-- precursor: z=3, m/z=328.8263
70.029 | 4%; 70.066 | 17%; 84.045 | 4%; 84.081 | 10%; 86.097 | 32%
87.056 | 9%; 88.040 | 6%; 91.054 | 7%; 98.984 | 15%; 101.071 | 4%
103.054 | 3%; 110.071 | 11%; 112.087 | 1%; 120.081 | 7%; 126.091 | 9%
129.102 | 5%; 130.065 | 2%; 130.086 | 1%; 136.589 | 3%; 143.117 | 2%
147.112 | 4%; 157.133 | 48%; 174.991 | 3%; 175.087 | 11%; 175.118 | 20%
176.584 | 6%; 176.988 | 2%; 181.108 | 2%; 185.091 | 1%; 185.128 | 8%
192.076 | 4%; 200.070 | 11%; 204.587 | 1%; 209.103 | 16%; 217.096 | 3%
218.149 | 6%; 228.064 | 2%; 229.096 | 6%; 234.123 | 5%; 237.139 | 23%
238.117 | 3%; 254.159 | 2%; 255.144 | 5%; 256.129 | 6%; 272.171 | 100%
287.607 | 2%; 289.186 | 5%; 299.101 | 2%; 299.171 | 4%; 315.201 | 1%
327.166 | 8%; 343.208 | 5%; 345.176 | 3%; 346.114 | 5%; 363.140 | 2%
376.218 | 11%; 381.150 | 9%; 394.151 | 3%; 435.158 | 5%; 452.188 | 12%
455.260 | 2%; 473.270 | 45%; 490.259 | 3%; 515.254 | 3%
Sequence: NFAHQDPR
Conf.: leaning
Ion assignments: immonium P = 70.066 | immonium Q-NH3 = 84.045 | a(1) = 87.056 | immonium D = 88.040 | immonium Q = 101.071 | immonium H = 110.071 | immonium R-NH3 = 112.087 | immonium F = 120.081 | y(2)²⁺ = 136.589 | y(1) = 175.118 | a(2) = 234.123 | y(2)-H2O = 254.159 | y(2)-NH3 = 255.144 | y(2) = 272.171 | internal HQD = 381.150 | internal AHQD = 452.188 | y(4) = 515.254

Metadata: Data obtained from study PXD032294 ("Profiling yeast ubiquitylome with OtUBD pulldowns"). The biological source of the sample is Saccharomyces cerevisiae. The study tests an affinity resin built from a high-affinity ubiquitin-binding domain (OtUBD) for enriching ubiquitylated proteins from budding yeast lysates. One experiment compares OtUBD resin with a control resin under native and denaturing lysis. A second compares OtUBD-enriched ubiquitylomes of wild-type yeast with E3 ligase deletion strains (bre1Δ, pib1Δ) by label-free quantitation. Sample conditions: material: whole cell lysate, affinity pulldown eluate; medium: YPD; time: mid-exponential phase. Proteins were digested with trypsin. The instrument was Q Exactive.